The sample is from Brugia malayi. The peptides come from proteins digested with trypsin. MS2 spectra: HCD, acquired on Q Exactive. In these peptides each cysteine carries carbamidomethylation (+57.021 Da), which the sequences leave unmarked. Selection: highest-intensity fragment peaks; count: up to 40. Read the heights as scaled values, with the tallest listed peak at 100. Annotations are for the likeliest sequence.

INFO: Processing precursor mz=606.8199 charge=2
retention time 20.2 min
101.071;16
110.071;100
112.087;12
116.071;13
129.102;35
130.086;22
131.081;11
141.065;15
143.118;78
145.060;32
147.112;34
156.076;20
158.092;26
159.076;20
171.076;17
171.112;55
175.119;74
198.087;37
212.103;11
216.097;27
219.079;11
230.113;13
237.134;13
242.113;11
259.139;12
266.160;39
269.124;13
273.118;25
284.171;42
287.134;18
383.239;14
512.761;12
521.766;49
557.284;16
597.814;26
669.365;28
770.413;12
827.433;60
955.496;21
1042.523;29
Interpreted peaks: y1 +K = 147.112, y2 +H = 284.171, y3 +V = 383.239, y6 +GTQ = 669.365, y7 +T = 770.413, y8 +G = 827.433, y10 +GA = 955.496, y11 +S = 1042.523, y11^2+ = 521.766, y12^2+ +A = 557.284, b2 +VA = 171.112, y1-18 = 129.102, y1-17 = 130.086, y2-18 = 266.160, y11-18^2+ = 512.761, a2 = 143.118, prec-18^2+ = 597.814, int AS-28 = 131.081, int AS-18 = 141.065, int SG = 145.060, int AS = 159.076, int ASG-18 = 198.087, int TQ-18 = 212.103, int ASG = 216.097, int TQ = 230.113, int VH = 237.134, int GTQ-18 = 269.124, int SGAG = 273.118, int GTQ = 287.134, imm(Q) = 101.071, imm(H) = 110.071
Best match: VASGAGTGTQVHK - confident, 99%
PTMs: none | Molecular formula: C50H85N17O18 | Monoisotopic mass: 1211.6258 Da | Mass error: -0.5 ppm | Explained intensity: 82% | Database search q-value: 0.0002 | Protein match: small monomeric GTPase (Bma-ral-1, A0A7I4KLU1) | Precursor neutral mass: 1211.625 Da | Stretches of unproven order: G4-A5, G8-Q10